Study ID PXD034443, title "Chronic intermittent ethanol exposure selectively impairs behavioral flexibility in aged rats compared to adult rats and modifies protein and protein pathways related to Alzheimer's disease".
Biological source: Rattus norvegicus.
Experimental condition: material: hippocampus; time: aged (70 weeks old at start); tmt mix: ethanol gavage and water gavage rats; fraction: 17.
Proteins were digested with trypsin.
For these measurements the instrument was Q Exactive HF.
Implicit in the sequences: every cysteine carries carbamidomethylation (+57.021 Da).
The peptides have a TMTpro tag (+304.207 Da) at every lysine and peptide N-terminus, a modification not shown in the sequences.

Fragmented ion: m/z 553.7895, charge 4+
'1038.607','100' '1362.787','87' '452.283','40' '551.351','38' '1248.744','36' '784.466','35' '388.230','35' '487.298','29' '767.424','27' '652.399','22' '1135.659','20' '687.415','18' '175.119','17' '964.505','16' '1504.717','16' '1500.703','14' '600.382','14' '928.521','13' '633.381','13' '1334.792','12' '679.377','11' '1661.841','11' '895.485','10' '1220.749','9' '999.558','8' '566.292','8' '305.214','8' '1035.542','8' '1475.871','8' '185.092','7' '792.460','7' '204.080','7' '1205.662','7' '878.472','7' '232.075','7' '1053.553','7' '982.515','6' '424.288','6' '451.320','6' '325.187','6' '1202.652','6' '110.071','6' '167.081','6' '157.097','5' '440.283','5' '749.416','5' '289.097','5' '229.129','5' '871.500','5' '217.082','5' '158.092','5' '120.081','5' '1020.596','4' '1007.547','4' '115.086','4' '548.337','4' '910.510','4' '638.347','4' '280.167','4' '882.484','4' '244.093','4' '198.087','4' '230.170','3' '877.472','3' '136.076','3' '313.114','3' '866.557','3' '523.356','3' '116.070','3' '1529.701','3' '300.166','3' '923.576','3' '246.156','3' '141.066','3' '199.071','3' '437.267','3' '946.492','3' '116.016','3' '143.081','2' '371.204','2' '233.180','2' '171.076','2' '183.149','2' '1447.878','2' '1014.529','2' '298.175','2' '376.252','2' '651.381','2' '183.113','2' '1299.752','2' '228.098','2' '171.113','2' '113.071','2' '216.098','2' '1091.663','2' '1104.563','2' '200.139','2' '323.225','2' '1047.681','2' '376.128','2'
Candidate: FVTDQSACAGSPSLVAAAR
Confidence in the match: very strong, 99%
PTMs: only the fixed ones
Elemental formula: C88[13C]7H155N25[15N]2O31S
Calculated mass: 2211.1279 Da
Matched intensity: 50%
Cleavages seen: 17 of 18
Species: Rattus norvegicus
Annotation: 115.086 is internal-AA-CO; 120.081 is F immonium; 143.081 is internal-AA; 157.097 is internal-SP-CO; 158.092 is y1-NH3; 167.081 is internal-SP-H2O; 171.113 is internal-VA; 175.119 is y1; 185.092 is internal-SP; 198.087 is internal-QS-H2O; 199.071 is internal-TD-H2O; 204.080 is internal-AC-CO; 216.098 is internal-QS; 217.082 is internal-TD; 229.129 is y2-NH3; 232.075 is internal-AC; 244.093 is internal-DQ; 246.156 is y2; 280.167 is internal-PSL-H2O; 289.097 is internal-CAG; 298.175 is internal-PSL; 300.166 is y3-NH3; 305.214 is whole tag; 371.204 is y4-NH3; 376.128 is internal-CAGS; 388.230 is y4; 424.288 is a1; 452.283 is b1; 487.298 is y5; 523.356 is a2; 551.351 is b2; 600.382 is y6; 652.399 is b3; 687.415 is y7; 749.416 is b4-H2O; 767.424 is b4; 784.466 is y8; 871.500 is y9; 877.472 is b5-H2O; 895.485 is b5; 910.510 is y10-H2O; 928.521 is y10; 964.505 is b6-H2O; 982.515 is b6; 999.558 is y11; 1035.542 is b7-H2O; 1053.553 is b7